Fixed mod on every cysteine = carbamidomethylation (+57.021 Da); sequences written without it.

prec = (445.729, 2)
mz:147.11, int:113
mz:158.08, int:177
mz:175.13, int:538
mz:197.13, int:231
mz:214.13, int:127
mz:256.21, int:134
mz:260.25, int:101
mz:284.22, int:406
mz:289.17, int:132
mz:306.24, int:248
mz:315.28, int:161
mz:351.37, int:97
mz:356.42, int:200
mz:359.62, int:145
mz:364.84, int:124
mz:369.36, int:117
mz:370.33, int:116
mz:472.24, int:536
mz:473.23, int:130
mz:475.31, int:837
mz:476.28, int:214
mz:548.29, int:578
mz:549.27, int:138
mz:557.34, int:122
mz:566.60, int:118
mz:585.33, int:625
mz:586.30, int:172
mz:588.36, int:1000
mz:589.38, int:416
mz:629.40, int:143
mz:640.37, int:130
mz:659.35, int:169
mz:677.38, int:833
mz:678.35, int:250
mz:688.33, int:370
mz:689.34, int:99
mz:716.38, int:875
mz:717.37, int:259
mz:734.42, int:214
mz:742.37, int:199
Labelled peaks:
175.13 y1 +R
306.24 y2 +M
548.29 y4 +EL
677.38 y5 +E
214.13 b2 +GR
472.24 b4 +EE
585.33 b5 +L
716.38 b6 +M
158.08 y1-NH3
289.17 y2-NH3
659.35 y5-H2O
197.13 b2-NH3
315.28 a3
557.34 a5
473.23 b4 iso1
549.27 y4 iso1
586.30 b5 iso1
678.35 y5 iso1
717.37 b6 iso1
ID: GREELMR (prob. 98%)
Mods: none
Molecular formula: C35H63N13O12S
Intensity explained: 54%
Bond coverage: 5 of 6
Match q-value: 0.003
Protein: LPS biosynthesis protein WbpG (wbpG, Q6MME4)
Protein's organism: Bdellovibrio bacteriovorus
Precursor neutral mass: 889.443 Da

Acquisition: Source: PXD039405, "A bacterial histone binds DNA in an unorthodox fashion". Sample details: organism: Bdellovibrio bacteriovorus; material: cells; extract: sucrose gradient top fraction (soluble cytosolic proteins); method: LTQ Orbitrap Velos, CID, 120 min stepped gradient. The protein sample was treated with trypsin for digestion. The fragmentation method was CID. Low-resolution MS/MS; allow 0.5 m/z on fragment masses.